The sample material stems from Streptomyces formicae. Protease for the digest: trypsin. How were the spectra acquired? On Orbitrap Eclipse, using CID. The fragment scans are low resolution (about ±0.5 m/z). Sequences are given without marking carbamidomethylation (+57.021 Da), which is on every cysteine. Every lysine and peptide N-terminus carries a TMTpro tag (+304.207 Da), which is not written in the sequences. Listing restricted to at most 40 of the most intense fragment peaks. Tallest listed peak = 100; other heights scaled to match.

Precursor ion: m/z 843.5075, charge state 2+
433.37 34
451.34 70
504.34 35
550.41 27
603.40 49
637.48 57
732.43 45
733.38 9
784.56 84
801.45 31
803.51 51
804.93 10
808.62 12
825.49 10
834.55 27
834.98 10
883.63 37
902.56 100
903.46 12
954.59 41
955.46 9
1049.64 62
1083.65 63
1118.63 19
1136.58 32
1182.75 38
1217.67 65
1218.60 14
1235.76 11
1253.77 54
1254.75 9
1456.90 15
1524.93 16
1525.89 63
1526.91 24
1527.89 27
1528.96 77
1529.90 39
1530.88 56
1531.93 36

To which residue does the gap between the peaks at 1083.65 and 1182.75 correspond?
With a residue mass of 99.07, valine (V) matches the gap of 99.10.

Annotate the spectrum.
- 902.56: b6
- 784.56: y4
- 451.34: y1
- 1217.67: b9-H2O
- 1083.65: y7
- 1049.64: b7
- 637.48: y3
- 1253.77: y9
- 803.51: b5
- 603.40: b3
- 732.43: b4
- 954.59: y6
- 1182.75: y8
- 883.63: y5
- 504.34: b2
- 433.37: b1 or y1-H2O
- 1136.58: b8
- 550.41: y2
- 834.55: precursor-H2O++
- 1118.63: b8-H2O
- 1218.60: b9-H2O isotope
- 903.46: b6 isotope
- 1235.76: b9
- 733.38: b4 isotope
- 1254.75: y9 isotope
- 955.46: y6 isotope

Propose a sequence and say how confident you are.
QAVEAVFSVK, probability 99%

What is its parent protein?
Large ribosomal subunit protein uL23 (rplW, A0A291QEF4), residues 84 to 93.